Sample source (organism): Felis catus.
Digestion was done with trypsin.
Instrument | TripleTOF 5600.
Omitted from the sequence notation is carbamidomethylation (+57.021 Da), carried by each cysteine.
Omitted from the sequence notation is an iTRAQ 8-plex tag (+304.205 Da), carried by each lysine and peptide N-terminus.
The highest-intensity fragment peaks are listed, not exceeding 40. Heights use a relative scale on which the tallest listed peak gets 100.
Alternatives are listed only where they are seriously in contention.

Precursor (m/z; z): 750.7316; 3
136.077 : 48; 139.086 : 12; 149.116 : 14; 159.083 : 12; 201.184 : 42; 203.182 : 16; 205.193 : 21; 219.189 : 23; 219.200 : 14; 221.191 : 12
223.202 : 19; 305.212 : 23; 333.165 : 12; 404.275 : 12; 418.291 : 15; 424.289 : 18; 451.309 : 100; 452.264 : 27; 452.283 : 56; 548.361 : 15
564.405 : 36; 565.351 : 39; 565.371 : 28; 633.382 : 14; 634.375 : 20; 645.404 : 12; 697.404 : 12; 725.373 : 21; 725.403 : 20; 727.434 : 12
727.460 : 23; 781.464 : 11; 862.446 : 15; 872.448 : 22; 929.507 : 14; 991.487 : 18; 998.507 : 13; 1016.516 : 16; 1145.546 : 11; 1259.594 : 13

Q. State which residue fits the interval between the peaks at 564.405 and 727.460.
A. Between the peaks lies a gap of 163.055, matching tyrosine (Y), for which the residue mass is 163.063.

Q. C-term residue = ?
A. Residue: lysine (K).

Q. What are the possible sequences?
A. FLCFGSEGGTYYIK (strong, 90%)

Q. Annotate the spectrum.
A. 136.077 immonium Y; 305.212 tag ion; 424.289 a1; 451.309 y1; 452.283 b1; 564.405 y2; 565.371 b2; 697.404 a3; 725.403 b3; 727.460 y3; 872.448 b4; 998.507 b6-H2O; 1016.516 b6; 1145.546 b7; 1259.594 b9

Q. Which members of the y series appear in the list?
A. y1, y2 and y3.